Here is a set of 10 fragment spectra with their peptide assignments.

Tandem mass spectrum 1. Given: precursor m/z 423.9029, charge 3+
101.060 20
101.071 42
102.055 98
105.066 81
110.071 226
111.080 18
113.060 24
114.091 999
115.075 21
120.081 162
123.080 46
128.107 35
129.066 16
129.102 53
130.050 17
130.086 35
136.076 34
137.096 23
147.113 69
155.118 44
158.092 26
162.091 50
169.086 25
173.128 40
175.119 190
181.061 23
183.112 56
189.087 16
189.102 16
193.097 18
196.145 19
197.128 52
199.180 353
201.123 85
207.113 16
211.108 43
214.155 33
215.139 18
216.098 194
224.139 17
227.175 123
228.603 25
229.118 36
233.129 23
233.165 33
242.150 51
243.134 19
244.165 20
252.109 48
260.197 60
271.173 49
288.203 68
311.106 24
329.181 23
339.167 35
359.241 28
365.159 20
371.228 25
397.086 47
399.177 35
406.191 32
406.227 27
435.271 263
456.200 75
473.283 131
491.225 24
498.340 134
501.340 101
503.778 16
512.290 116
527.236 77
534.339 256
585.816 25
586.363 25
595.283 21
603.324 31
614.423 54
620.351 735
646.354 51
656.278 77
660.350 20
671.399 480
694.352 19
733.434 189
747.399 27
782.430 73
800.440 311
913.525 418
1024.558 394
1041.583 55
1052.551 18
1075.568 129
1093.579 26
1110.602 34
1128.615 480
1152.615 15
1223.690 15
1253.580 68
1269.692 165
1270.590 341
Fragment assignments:
147.113,y(1)
260.197,y(2)
501.340,y(4)
614.423,y(5)
252.109,b(2)
399.177,b(3)
456.200,b(4)
228.603,b(4) 2+
527.236,b(5)
656.278,b(6)
129.102,y(1)-H2O
130.086,y(1)-NH3
371.228,y(3)-NH3
1269.692,p
101.071,immonium Q
102.055,immonium E
110.071,immonium H
120.081,immonium F
Candidate peptides:
#1 HNFGAELLQLK, probable
PTMs: none | Molecular formula: C58H92N16O16 | Precursor error: -0.7 ppm | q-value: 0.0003

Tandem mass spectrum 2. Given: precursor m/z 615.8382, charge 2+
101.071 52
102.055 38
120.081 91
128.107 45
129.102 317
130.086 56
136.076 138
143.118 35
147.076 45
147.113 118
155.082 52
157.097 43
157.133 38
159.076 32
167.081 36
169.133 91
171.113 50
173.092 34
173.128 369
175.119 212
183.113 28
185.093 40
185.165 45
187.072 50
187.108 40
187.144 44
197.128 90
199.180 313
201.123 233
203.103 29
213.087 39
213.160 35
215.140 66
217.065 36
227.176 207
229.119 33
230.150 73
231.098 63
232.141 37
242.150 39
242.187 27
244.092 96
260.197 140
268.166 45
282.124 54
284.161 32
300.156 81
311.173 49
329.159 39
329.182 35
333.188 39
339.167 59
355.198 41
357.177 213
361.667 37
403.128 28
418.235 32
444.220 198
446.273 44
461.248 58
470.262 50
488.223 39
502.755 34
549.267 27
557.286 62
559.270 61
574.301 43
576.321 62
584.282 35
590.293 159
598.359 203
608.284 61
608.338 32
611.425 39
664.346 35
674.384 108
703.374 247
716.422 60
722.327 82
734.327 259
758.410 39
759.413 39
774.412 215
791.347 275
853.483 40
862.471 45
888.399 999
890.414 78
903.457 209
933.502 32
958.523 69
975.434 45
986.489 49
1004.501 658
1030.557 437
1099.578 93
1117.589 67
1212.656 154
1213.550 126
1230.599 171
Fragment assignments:
175.119,y(1)
232.141,y(2)
333.188,y(3)
461.248,y(4)
590.293,y(5)
703.374,y(6)
774.412,y(7)
903.457,y(8)
1004.501,y(9)
502.755,y(9) 2+
1117.589,y(10)
227.176,b(2)
444.220,y(4)-NH3
986.489,y(9)-H2O
1099.578,y(10)-H2O
199.180,a(2)
101.071,immonium Q
102.055,immonium E
Candidate peptides:
#1 ILTEALEQTGR, confident
PTMs: none | Molecular formula: C52H91N15O19 | Precursor error: +0.2 ppm | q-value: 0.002

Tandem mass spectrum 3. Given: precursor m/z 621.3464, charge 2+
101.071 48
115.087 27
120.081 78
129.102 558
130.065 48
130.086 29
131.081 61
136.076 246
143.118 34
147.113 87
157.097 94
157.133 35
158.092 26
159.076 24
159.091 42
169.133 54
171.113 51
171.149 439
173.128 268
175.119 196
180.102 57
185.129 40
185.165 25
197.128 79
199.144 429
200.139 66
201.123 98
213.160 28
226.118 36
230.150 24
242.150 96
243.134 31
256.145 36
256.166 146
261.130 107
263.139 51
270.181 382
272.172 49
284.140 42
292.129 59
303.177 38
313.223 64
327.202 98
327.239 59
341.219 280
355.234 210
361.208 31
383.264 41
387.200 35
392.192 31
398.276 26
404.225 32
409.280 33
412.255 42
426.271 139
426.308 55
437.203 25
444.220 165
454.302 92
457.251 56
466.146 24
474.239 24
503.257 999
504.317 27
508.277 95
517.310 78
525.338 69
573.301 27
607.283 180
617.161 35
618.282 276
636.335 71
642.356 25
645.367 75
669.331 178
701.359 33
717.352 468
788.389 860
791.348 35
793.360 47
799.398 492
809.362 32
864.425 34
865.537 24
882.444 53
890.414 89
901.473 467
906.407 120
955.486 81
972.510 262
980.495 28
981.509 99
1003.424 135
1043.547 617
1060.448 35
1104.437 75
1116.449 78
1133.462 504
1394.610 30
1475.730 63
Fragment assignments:
175.119,y(1)
503.257,y(5)
618.282,y(6)
717.352,y(7)
788.389,y(8)
901.473,y(9)
972.510,y(10)
1043.547,y(11)
199.144,b(2)
270.181,b(3)
341.219,b(4)
454.302,b(5)
525.338,b(6)
158.092,y(1)-NH3
955.486,y(10)-NH3
171.149,a(2)
313.223,a(4)
426.308,a(5)
143.118,VA-CO internal
157.133,AL-CO internal
171.113,VA internal
185.129,AL internal
242.150,VAA internal
256.166,AAL internal
327.202,AALA internal
355.234,VAAL internal
Candidate peptides:
#1 VVAALAVDPSGSR, confident
PTMs: none | Molecular formula: C53H92N16O18 | Precursor error: +0.6 ppm | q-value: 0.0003

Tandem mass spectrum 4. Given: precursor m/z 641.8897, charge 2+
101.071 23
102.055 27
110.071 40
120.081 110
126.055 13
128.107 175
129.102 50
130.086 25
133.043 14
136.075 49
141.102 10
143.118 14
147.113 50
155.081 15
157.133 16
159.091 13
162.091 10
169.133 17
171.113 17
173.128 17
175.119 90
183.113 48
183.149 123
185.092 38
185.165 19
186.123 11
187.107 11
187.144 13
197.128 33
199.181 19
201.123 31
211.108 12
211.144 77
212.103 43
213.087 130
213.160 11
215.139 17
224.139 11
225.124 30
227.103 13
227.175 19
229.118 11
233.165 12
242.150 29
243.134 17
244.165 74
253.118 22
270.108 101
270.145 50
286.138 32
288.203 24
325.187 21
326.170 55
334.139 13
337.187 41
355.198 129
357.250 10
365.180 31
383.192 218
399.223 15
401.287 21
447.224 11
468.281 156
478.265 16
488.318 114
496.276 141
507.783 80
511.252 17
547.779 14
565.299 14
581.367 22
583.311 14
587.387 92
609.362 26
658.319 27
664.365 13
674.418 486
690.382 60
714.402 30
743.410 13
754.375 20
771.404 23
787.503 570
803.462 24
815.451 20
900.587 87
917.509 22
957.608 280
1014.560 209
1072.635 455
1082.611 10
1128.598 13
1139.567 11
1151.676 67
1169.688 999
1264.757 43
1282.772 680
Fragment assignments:
175.119,y(1)
288.203,y(2)
401.287,y(3)
488.318,y(4)
587.387,y(5)
674.418,y(6)
787.503,y(7)
900.587,y(8)
957.608,y(9)
1072.635,y(10)
1169.688,y(11)
211.144,b(2)
326.170,b(3)
383.192,b(4)
496.276,b(5)
609.362,b(6)
1151.676,y(11)-H2O
365.180,b(4)-H2O
478.265,b(5)-H2O
183.149,a(2)
355.198,a(4)
468.281,a(5)
581.367,a(6)
1282.772,p
143.118,GL-CO internal
171.113,GL internal
173.128,LS-CO internal
183.113,LS-H2O internal
185.092,PD-CO internal
187.107,SV internal
199.181,LL-CO internal
201.123,LS internal
213.087,PD internal
227.175,LL internal
270.108,PDG internal
286.138,DGL internal
399.223,DGLL internal
583.311,PDGLLS internal
Candidate peptides:
#1 LPDGLLSVSLLR, confident
PTMs: none | Molecular formula: C58H103N15O17 | Precursor error: -0.6 ppm | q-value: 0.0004

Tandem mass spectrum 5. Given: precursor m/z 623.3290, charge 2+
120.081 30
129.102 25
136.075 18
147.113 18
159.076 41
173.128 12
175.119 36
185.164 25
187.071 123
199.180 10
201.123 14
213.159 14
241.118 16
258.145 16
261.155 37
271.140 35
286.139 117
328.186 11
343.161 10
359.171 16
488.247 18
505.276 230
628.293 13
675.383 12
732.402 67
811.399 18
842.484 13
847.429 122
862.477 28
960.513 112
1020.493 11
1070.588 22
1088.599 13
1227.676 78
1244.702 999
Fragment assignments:
147.113,y(1)
261.155,y(2)
505.276,y(4)
675.383,y(6)
732.402,y(7)
847.429,y(8)
960.513,y(9)
187.071,b(2)
286.139,b(3)
628.293,b(7)
129.102,y(1)-H2O
488.247,y(4)-NH3
159.076,a(2)
258.145,a(3)
185.164,VL-CO internal
213.159,VL internal
328.186,VLD internal
343.161,LDGG internal
359.171,PFN internal
120.081,immonium F
Candidate peptides:
#1 DAVLDGGIPFNK, confident
PTMs: none | Molecular formula: C56H88N14O18 | Precursor error: +2.7 ppm | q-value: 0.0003

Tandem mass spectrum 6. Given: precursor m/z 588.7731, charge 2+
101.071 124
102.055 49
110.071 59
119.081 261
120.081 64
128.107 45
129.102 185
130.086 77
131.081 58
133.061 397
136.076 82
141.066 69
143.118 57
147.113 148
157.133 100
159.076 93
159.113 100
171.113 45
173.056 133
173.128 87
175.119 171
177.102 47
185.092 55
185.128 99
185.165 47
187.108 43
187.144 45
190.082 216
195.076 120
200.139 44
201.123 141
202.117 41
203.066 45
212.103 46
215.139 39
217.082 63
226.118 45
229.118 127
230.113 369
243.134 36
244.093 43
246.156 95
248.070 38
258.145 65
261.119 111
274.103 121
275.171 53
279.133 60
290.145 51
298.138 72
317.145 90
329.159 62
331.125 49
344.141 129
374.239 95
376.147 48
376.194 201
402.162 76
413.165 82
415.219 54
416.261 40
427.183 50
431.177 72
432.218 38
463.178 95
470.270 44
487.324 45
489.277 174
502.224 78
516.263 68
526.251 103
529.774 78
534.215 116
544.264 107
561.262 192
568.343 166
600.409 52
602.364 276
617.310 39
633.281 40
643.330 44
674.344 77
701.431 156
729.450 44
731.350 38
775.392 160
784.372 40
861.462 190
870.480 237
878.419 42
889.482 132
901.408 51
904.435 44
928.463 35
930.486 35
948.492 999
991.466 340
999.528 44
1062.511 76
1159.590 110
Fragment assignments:
133.061,y(1)
190.082,y(2)
261.119,y(3)
376.147,y(4)
463.178,y(5)
534.215,y(6)
633.281,y(7)
243.134,b(2)
544.264,b(5)
643.330,b(6)
173.056,y(2)-NH3
244.093,y(3)-NH3
427.183,b(4)-H2O
526.251,b(5)-H2O
215.139,a(2)
516.263,a(5)
102.055,immonium E
Candidate peptides:
#1 IEDSVVASDAGN, confident
PTMs: none | Molecular formula: C47H77N13O22 | Precursor error: +0.9 ppm | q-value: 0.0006

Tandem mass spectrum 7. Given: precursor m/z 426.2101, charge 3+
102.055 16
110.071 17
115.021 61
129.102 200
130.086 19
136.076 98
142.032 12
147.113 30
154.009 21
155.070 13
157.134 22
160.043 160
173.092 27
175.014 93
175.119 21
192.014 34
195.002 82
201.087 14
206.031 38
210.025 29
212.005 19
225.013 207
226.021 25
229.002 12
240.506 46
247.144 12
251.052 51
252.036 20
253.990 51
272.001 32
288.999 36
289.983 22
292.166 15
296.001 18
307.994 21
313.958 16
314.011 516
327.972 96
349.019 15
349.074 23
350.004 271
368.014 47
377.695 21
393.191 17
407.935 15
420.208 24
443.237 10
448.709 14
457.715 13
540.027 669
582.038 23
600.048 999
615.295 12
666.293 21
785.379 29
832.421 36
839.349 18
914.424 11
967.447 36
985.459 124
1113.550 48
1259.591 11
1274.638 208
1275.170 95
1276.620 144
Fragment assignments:
147.113,y(1)
785.379,y(6)
393.191,y(6) 2+
914.424,y(7)
457.715,y(7) 2+
985.459,y(8)
1113.550,y(9)
292.166,b(2)
129.102,y(1)-H2O
130.086,y(1)-NH3
448.709,y(7)-H2O 2+
967.447,y(8)-H2O
420.208,p-H2O 3+
1276.620,p
102.055,immonium E
110.071,immonium H
136.076,immonium Y
Candidate peptides:
#1 YKAEDEEHKK, probable
PTMs: none | Molecular formula: C55H85N15O20 | Precursor error: -0.8 ppm | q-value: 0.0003

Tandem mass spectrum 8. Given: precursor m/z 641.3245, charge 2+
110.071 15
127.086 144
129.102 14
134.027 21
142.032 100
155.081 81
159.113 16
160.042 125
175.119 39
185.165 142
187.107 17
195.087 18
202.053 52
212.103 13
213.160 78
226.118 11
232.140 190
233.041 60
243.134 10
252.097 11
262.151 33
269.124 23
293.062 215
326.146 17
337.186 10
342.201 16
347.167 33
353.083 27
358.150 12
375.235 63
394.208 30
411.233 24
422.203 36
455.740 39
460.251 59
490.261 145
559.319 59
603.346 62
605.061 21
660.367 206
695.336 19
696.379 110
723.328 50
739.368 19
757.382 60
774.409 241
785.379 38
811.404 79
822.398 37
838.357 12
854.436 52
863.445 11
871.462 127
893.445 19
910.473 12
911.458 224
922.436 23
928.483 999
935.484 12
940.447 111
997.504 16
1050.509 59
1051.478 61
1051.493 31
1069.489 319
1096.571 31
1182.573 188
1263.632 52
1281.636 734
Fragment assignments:
175.119,y(1)
232.140,y(2)
347.167,y(3)
460.251,y(4)
559.319,y(5)
696.379,y(6)
811.404,y(7)
940.447,y(8)
1069.489,y(9)
1182.573,y(10)
213.160,b(2)
342.201,b(3)
723.328,b(6)
822.398,b(7)
935.484,b(8)
1050.509,b(9)
922.436,y(8)-H2O
1051.478,y(9)-H2O
185.165,a(2)
695.336,a(6)
1281.636,p
110.071,immonium H
Candidate peptides:
#1 VLEEDHVIDGR, confident
PTMs: none | Molecular formula: C54H88N16O20 | Precursor error: -1.3 ppm | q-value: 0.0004

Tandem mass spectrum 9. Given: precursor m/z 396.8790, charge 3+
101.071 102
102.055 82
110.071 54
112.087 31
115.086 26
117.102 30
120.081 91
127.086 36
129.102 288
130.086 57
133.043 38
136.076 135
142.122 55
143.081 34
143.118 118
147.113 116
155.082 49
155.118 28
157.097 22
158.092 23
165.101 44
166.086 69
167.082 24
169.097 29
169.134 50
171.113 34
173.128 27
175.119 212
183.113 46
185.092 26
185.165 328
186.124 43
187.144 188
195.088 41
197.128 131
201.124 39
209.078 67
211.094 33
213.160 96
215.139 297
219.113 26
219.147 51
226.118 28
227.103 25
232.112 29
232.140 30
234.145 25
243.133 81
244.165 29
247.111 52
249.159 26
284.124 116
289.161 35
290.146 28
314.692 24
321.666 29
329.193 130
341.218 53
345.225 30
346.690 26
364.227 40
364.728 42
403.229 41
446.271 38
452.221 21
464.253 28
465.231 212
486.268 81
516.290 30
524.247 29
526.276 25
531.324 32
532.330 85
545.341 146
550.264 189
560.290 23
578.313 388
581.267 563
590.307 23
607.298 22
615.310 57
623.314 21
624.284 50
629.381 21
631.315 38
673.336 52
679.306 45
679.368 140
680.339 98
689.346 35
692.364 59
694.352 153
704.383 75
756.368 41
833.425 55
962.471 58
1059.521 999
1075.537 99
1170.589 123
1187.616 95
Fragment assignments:
175.119,y(1)
289.161,y(2)
516.290,y(4)
631.315,y(5)
1075.537,y(9)
673.336,b(6)
158.092,y(1)-NH3
101.071,immonium Q
110.071,immonium H
112.087,immonium R-NH3
Candidate peptides:
#1 IHGHIDQVNR, probable
PTMs: none | Molecular formula: C50H81N19O15 | Precursor error: -0.7 ppm | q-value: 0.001

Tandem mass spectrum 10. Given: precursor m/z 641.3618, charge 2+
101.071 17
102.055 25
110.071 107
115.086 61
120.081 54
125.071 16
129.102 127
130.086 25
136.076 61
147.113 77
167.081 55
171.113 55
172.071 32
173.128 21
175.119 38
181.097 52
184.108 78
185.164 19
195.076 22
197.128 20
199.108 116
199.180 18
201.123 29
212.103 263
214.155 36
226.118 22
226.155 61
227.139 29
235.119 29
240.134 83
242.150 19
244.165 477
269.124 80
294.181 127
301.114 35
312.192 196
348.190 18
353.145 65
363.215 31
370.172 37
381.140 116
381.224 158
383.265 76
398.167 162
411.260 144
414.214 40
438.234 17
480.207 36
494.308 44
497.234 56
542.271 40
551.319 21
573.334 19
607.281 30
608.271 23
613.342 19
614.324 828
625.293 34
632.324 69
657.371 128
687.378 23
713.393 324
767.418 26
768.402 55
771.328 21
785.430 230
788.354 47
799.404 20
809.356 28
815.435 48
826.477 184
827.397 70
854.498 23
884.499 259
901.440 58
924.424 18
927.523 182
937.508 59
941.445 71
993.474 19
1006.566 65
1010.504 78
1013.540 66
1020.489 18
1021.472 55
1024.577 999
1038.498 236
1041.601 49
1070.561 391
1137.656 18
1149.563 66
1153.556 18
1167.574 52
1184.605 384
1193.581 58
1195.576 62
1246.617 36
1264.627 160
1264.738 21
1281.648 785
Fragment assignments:
175.119,y(1)
614.324,y(6)
713.393,y(7)
826.477,y(8)
927.523,y(9)
1024.577,y(10)
1137.656,y(11)
348.190,y(7)-H2O 2+
240.134,b(3)-H2O
438.234,b(5)-H2O
551.319,b(6)-H2O
294.181,IPT-H2O internal
312.192,IPT internal
411.260,PTIV internal
Candidate peptides:
#1 GSIPTIVPSGPTR, confident
PTMs: none | Molecular formula: C56H96N16O18 | Precursor error: +0.2 ppm | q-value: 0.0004

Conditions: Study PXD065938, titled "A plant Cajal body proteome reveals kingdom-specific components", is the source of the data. Sample origin: Nicotiana benthamiana. The protease used was trypsin. Where isotope peaks gave a fragment's charge, it was converted to its singly charged m/z.